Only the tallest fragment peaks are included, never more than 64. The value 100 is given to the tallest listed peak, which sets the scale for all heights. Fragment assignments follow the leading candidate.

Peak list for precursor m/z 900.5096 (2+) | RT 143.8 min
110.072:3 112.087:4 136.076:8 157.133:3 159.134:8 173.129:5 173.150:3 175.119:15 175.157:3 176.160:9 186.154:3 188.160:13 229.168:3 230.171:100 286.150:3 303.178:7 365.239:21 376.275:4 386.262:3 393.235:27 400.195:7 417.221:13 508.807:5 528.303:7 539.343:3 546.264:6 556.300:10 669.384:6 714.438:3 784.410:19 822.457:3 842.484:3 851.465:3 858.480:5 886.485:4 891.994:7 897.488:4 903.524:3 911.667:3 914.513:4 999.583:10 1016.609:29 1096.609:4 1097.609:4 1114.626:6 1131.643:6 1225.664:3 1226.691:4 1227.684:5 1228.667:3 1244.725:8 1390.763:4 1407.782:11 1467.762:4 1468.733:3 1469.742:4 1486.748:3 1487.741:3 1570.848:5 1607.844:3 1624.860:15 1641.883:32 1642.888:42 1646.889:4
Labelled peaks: 175.119 [y1+]; 303.178 [y2+]; 417.221 [y3+]; 546.264 [y4+]; 903.524 [y5+]; 1016.609 [y6+]; 508.807 [y6++]; 1131.643 [y7+]; 1244.725 [y8+]; 1407.782 [y9+]; 393.235 [b1+]; 556.300 [b2+]; 669.384 [b3+]; 784.410 [b4+]; 897.488 [b5+]; 286.150 [y2-NH3+]; 400.195 [y3-NH3+]; 999.583 [y6-NH3+]; 1227.684 [y8-NH3+]; 1390.763 [y9-NH3+]; 365.239 [a1+]; 528.303 [a2+]; 891.994 [prec-NH3++]; 714.438 [int(LK[TMT6plex]EN)]; 112.087 [imm(R-NH3)]; 136.076 [imm(Y)]; 230.171 [intact tag]
Assignment: [TMT6plex]-YYLDLK[TMT6plex]ENQR
Probability: 0.99
Could also be: none in contention
Formula: C76[13C]8H132N18[15N]2O23
Calculated mass: 1798.9983 Da
Precursor error: +3.5 ppm
Share of listed intensity explained: 60%
Backbone bonds with an ion: 9 of 9
Stretches of unproven order: none

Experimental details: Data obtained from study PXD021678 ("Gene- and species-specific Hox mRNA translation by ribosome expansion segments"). Organism(s): Mus musculus. The study asks how a stem-loop in the 5' UTR of mouse Hoxa9 mRNA recruits ribosomes through rRNA expansion segment ES9S. RNA-protein complexes were pulled down with 4xS1m-aptamer fusion RNAs (Hoxa9 elements P3 and P4 in C3H/10T1/2 cell lysate; Hoxa9 IRES180 and an unrelated viral IRES in E11.5 embryo lysate) against an aptamer-only control, and quantified by TMT 6plex. Proteins were digested with trypsin. MS2 spectra: HCD, acquired on LTQ Orbitrap Elite.